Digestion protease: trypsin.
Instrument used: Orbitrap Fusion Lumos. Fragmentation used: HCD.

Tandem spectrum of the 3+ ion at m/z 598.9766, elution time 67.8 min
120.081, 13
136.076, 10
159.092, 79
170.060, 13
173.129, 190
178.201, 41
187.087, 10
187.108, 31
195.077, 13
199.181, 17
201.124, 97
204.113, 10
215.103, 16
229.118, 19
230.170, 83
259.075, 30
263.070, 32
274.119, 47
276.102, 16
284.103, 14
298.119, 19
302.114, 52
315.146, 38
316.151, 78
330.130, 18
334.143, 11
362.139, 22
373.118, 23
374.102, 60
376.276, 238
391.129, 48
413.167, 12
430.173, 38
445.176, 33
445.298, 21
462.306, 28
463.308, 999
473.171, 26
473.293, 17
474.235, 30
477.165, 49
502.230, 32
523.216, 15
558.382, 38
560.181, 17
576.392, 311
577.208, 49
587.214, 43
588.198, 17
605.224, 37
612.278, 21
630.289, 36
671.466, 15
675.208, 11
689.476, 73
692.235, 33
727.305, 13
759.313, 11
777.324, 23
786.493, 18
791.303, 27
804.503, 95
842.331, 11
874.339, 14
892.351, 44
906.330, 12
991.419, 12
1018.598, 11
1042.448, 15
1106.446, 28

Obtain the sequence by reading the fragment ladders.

Precursor: m/z 598.9766; charge: 3+; neutral mass: 1793.908 Da.

y ladder, starting at 19.018 for water plus a proton, read from the C-terminus:
y1 376.276: +357.258 = K(+229.16)
y2 463.308: +87.032 = S
y3 576.392: +113.084 = L/I
y4 689.476: +113.084 = L/I
y5 804.503: +115.027 = D
y7 1018.598: +214.095 = perhaps D + V (order unknown)
Last y ion to whole peptide (MH+): 776.32 = a stretch that the mass alone does not identify

b ladder, read from the N-terminal end, beginning with a proton (1.007):
b2 201.124: +200.117 = perhaps L/I + S, or T + V (order unknown)
b3 316.151: +115.027 = D
b4 502.230: +186.079 = W
b5 630.289: +128.059 = Q
b6 777.324: +147.035 = M(+15.99)
b7 892.351: +115.027 = D
b8 991.419: +99.068 = V
b9 1106.446: +115.027 = D

What the steps support is [gap 200.117]DWQM[Oxidation]DVDLLSK[TMT6plex]; they leave the rest open. L is written for L/I.

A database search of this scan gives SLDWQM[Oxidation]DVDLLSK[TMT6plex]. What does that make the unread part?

SL weighs 200.116, for the gap of 200.117.
The peptide's calculated mass is 1793.907 Da.

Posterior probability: 99%
Fragment assignments: 376.276 is y(1), 463.308 is y(2), 576.392 is y(3), 689.476 is y(4), 804.503 is y(5), 1018.598 is y(7), 201.124 is b(2), 316.151 is b(3), 502.230 is b(4), 630.289 is b(5), 777.324 is b(6), 892.351 is b(7), 991.419 is b(8), 1106.446 is b(9), 445.298 is y(2)-H2O, 558.382 is y(3)-H2O, 671.466 is y(4)-H2O, 786.493 is y(5)-H2O, 612.278 is b(5)-H2O, 759.313 is b(6)-H2O, 874.339 is b(7)-H2O, 1042.448 is b(9)-CH4SO, 173.129 is a(2), 474.235 is a(4), 187.108 is int DV-CO, 215.103 is int DV, 229.118 is int LD, 263.070 is int M[Oxidation]D, 274.119 is int DW-CO, 276.102 is int QM[Oxidation], 302.114 is int DW, 315.146 is int WQ, 330.130 is int DVD, 362.139 is int M[Oxidation]DV, 391.129 is int QM[Oxidation]D, 430.173 is int DWQ, 477.165 is int M[Oxidation]DVD, 577.208 is int DWQM[Oxidation], 159.092 is imm(W), 230.170 is tag ion